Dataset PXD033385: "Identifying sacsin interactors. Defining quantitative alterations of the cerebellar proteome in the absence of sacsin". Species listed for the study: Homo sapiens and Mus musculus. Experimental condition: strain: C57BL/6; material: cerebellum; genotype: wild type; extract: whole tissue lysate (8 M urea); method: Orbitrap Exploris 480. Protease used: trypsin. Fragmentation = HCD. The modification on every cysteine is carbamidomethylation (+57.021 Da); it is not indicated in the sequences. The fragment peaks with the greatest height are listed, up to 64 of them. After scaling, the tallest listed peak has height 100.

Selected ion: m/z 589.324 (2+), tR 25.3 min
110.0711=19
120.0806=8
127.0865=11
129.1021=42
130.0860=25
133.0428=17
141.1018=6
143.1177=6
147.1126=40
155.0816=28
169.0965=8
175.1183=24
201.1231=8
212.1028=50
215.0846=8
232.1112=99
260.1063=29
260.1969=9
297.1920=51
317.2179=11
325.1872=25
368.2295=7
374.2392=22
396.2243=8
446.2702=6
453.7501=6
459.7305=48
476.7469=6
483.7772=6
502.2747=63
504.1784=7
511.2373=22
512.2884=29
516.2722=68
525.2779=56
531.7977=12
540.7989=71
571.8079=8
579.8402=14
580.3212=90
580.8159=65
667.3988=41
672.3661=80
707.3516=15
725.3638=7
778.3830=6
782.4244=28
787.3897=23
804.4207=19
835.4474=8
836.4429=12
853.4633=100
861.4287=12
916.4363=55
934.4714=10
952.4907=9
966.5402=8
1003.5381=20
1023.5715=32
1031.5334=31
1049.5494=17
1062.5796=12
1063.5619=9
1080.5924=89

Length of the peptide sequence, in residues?
It has 12 residues.

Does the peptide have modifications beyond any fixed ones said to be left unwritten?
No, none.

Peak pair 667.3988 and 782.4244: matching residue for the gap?
The separation is 115.0256, consistent with aspartate (D) at residue mass 115.0269.

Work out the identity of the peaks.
[(110.0711, "immonium H"), (127.0865, "a2"), (129.1021, "y1-H2O"), (130.0860, "y1-NH3"), (147.1126, "y1"), (155.0816, "b2"), (212.1028, "b3"), (260.1969, "y2"), (297.1920, "a4"), (317.2179, "y3"), (325.1872, "b4"), (368.2295, "a5"), (374.2392, "y4"), (396.2243, "b5"), (459.7305, "b10++"), (483.7772, "y9++"), (512.2884, "y10++"), (516.2722, "b11++"), (531.7977, "y11-H2O++"), (540.7989, "y11++"), (580.3212, "precursor-H2O++"), (580.8159, "precursor-NH3++"), (667.3988, "y6"), (782.4244, "y7"), (787.3897, "b8-NH3"), (835.4474, "y8-H2O"), (836.4429, "y8-NH3"), (853.4633, "y8"), (861.4287, "b9"), (966.5402, "y9"), (1003.5381, "a11"), (1023.5715, "y10"), (1031.5334, "b11"), (1062.5796, "y11-H2O"), (1063.5619, "y11-NH3"), (1080.5924, "y11")]

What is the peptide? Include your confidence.
PGGIADRHGGLK
Reliability: near certain, 99%

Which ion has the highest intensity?
The m/z 853.4633 peak is y8, meaning the last 8 residues (ADRHGGLK), charge 1+.

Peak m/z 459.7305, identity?
The identity of the m/z 459.7305 peak is b10++: the first 10 residues (PGGIADRHGG), charge 2+.

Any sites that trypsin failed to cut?
1 altogether: after R7.